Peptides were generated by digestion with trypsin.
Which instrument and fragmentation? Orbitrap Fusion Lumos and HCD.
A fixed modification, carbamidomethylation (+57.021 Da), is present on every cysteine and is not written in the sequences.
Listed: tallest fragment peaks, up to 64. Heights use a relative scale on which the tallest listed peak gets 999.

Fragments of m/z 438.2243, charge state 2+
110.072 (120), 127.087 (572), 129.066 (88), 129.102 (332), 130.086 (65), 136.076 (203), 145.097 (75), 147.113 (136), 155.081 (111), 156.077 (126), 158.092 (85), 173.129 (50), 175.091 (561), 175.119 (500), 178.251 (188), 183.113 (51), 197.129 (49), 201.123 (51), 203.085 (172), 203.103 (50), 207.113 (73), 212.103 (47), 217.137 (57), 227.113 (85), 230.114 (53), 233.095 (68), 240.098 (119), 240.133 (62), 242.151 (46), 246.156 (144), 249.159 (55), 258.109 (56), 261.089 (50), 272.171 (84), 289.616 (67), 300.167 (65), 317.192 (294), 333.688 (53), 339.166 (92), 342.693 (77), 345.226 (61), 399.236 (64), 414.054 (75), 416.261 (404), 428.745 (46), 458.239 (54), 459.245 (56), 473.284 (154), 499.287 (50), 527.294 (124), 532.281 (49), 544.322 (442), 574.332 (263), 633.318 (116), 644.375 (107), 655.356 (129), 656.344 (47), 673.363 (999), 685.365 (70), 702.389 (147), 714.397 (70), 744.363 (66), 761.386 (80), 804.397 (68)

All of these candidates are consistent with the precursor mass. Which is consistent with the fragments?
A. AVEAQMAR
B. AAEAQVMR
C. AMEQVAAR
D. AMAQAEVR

C, that is, AMEQVAAR. Matched b and y ions: 3 for A, 2 for B, 8 for C and 4 for D.

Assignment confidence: secure
Peak labels: 175.119 [y1], 246.156 [y2], 317.192 [y3], 416.261 [y4], 544.322 [y5], 673.363 [y6], 804.397 [y7], 203.085 [b2], 158.092 [y1-NH3], 300.167 [y3-NH3], 399.236 [y4-NH3], 527.294 [y5-NH3], 655.356 [y6-H2O], 175.091 [a2], 230.114 [internal EQ-CO], 233.095 [internal ME-CO], 240.098 [internal EQ-H2O], 242.151 [internal VAA], 258.109 [internal EQ], 261.089 [internal ME]